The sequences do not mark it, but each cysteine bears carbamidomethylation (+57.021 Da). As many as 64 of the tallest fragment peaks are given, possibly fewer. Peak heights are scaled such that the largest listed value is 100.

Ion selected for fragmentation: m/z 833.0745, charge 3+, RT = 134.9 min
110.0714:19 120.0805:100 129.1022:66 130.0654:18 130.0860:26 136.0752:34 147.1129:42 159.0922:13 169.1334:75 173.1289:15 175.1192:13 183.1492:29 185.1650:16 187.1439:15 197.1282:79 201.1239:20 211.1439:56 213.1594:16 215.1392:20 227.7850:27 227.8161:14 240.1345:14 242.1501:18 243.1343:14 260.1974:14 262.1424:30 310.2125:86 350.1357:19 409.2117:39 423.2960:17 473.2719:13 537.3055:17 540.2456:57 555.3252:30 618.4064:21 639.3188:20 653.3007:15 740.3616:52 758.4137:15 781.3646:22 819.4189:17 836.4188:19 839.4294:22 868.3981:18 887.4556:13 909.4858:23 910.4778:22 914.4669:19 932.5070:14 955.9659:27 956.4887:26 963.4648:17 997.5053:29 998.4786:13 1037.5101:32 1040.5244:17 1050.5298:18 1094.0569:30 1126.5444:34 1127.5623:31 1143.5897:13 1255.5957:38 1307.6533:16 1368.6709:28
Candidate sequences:
- DWTHLQSLFNQSMCVLNYIK (very strong)
Modified residues: only the fixed ones; Chemical formula: C112H169N29O32S2; Calculated mass: 2496.1930 Da; Cleavages seen: 9 of 19; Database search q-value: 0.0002; Organism: Mus musculus; Precursor neutral mass: 2496.202 Da
Annotated peaks:
110.0714 19 Imm-H
120.0805 100 Imm-F
129.1022 66 y1-H2O
130.0654 18 ?
130.0860 26 y1-NH3
136.0752 34 Imm-Y
147.1129 42 y1
159.0922 13 Imm-W
169.1334 75 ?
173.1289 15 ?
175.1192 13 ?
183.1492 29 ?
185.1650 16 ?
187.1439 15 ?
197.1282 79 ?
201.1239 20 ?
211.1439 56 ?
213.1594 16 ?
215.1392 20 ?
227.7850 27 ?
227.8161 14 ?
240.1345 14 ?
242.1501 18 ?
243.1343 14 ?
260.1974 14 y2
262.1424 30 ?
310.2125 86 ?
350.1357 19 ?
409.2117 39 ?
423.2960 17 ?
473.2719 13 ?
537.3055 17 y4
540.2456 57 ?
555.3252 30 ?
618.4064 21 ?
639.3188 20 ?
653.3007 15 b5
740.3616 52 ?
758.4137 15 ?
781.3646 22 b6
819.4189 17 ?
836.4188 19 ?
839.4294 22 ?
868.3981 18 b7
887.4556 13 ?
909.4858 23 y7
910.4778 22 ?
914.4669 19 ?
932.5070 14 ?
955.9659 27 ?
956.4887 26 ?
963.4648 17 b8-H2O
997.5053 29 ?
998.4786 13 ?
1037.5101 32 ?
1040.5244 17 y8
1050.5298 18 ?
1094.0569 30 ?
1126.5444 34 ?
1127.5623 31 y9
1143.5897 13 ?
1255.5957 38 ?
1307.6533 16 ?
1368.6709 28 ?
Likely interfering peptide: IPVLYGEVEKLEESAVTVMFDK, charge 3, m/z 832.78; its peaks: b2 211.1439, y2 262.1424, b3 310.2125, y3 409.2117, b4 423.2960, y4 540.2456, y5 639.3188, y6 740.3616, y7 839.4294, y8 910.4778, y9 997.5053, y10 1126.5444, y11 1255.5957, y12 1368.6709

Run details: The sample originates from Mus musculus. Proteins were digested with trypsin. Mass spectrometer Orbitrap Exploris 480, fragmentation HCD.